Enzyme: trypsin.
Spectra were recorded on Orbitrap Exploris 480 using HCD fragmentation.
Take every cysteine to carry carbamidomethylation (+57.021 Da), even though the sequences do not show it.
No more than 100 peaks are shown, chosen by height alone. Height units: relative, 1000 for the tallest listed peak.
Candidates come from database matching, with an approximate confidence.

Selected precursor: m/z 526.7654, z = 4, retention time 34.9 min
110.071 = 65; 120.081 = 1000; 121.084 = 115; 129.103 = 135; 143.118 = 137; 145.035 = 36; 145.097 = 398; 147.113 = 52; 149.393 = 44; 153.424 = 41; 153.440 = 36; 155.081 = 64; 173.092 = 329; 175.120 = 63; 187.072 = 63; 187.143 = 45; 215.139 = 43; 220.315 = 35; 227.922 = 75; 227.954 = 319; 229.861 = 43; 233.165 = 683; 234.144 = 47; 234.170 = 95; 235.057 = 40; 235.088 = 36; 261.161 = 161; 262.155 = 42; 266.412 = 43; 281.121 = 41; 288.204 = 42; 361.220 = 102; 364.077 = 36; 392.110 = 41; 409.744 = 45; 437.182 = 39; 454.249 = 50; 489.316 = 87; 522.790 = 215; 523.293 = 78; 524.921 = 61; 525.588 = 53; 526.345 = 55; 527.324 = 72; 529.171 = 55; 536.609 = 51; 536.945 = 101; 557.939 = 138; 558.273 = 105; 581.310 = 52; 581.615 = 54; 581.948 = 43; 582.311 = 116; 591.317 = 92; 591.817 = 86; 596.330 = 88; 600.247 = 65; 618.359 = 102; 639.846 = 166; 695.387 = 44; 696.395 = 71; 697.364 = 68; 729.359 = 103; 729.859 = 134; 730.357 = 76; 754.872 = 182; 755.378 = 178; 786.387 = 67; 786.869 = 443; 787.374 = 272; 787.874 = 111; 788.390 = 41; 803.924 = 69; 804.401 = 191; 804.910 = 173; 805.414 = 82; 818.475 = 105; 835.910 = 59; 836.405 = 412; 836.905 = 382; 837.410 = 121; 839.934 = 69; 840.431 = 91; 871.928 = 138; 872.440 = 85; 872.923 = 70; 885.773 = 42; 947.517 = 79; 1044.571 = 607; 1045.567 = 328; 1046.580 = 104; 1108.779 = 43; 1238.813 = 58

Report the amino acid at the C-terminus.
It is arginine (R).

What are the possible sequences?
FLTAVN[Deamidated]M[Oxidation]EHPESLEKVSR - very strong

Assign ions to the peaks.
110.071 immonium H; 120.081 immonium F; 121.084 immonium F isotope; 145.097 internal TA-28; 155.081 internal TA-18; 173.092 internal TA; 175.120 y1; 187.143 internal LT-28; 215.139 internal LT; 233.165 a2; 234.170 a2 isotope; 261.161 b2; 262.155 y2; 361.220 y3; 409.744 y7^2; 489.316 y4; 522.790 y9^2; 523.293 y9^2 isotope; 524.921 y13^3; 529.171 internal N[Deamidated]M[Oxidation]EH; 557.939 y14^3; 558.273 y14^3 isotope; 581.615 y15^3; 581.948 y15^3 isotope; 582.311 y10-18^2; 591.317 y10^2; 591.817 y10^2 isotope; 618.359 y5; 697.364 y12-64^2; 729.359 y12^2; 729.859 y12^2 isotope; 730.357 y12^2 2nd isotope; 754.872 y13-64^2; 755.378 y13-64^2 isotope; 786.869 y13^2; 787.374 y13^2 isotope; 787.874 y13^2 2nd isotope; 818.475 y7; 836.405 y14^2; 836.905 y14^2 isotope; 837.410 y14^2 2nd isotope; 871.928 y15^2; 947.517 y8; 1044.571 y9; 1045.567 y9 isotope

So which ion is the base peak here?
The ion immonium F gives the peak at m/z 120.081; it corresponds to the immonium ion of phenylalanine.